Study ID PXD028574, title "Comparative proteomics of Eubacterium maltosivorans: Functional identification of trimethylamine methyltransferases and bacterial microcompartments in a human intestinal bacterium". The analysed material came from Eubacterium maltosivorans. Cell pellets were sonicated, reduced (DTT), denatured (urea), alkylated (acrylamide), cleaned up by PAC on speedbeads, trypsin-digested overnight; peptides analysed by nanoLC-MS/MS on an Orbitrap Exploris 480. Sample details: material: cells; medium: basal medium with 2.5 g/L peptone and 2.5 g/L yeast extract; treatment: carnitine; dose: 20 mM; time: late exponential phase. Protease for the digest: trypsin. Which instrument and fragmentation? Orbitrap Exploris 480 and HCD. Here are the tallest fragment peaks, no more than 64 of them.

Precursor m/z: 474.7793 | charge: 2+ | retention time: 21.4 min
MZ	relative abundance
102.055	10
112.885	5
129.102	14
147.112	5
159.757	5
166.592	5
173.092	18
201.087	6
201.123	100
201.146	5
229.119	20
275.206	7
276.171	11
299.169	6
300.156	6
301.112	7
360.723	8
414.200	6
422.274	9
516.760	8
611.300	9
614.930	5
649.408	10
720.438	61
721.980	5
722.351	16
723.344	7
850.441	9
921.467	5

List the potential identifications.
DIANIFKK (confident, 99%)

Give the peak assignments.
y1-H2O 129.10
y1 147.11
a2 201.12
b2 229.12
y2 275.21
int FK 276.17
int IAN 299.17
b3 300.16
y6++ 360.72
b4 414.20
y3 422.27
y5 649.41
y6 720.44

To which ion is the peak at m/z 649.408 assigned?
It is y5 at m/z 649.408: the last 5 residues (NIFKK), charge 1+.